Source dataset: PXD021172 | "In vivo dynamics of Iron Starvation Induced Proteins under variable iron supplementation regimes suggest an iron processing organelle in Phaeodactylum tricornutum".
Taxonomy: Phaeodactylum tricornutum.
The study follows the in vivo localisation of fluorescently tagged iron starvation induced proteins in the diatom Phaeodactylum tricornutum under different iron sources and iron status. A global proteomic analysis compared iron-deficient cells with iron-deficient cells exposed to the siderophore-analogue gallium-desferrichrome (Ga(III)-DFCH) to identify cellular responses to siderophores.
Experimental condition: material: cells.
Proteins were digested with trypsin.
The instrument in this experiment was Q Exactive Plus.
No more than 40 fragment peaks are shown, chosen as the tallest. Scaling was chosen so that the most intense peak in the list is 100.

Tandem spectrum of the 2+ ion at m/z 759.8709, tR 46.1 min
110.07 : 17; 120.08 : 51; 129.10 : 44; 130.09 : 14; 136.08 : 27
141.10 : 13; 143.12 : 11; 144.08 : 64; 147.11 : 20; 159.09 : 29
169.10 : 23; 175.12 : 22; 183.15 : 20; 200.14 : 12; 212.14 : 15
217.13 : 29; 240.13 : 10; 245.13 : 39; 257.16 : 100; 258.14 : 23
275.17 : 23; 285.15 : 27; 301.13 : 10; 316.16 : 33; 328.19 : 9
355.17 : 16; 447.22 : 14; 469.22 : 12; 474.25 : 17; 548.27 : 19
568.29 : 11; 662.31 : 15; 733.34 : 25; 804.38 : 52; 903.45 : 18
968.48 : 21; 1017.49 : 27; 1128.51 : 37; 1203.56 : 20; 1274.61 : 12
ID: FPAWNVAANTGDQK
P(correct): 99%
Modifications: none; Chemical formula: C68H99N19O21; Monoisotopic mass: 1517.7263 Da; Explained intensity: 72%; Protein's organism: Phaeodactylum tricornutum; Stretches of unproven order: F1-P2, G11-D12
Explained peaks: {"immonium F": 120.08, "y_1-18": 129.10, "y_1-17": 130.09, "int. PA-28": 141.10, "y_1": 147.11, "immonium W": 159.09, "int. PA": 169.10, "a_2": 217.13, "b_2": 245.13, "y_2-18": 257.16, "y_2-17": 258.14, "y_2": 275.17, "int. NVA": 285.15, "int. WN": 301.13, "b_3": 316.16, "int. PAW": 355.17, "y_4": 447.22, "int. PAWN": 469.22, "y_5": 548.27, "int. PAWNV": 568.29, "y_6": 662.31, "y_7": 733.34, "y_8": 804.38, "y_9": 903.45, "y_10": 1017.49, "y_11": 1203.56, "y_12": 1274.61}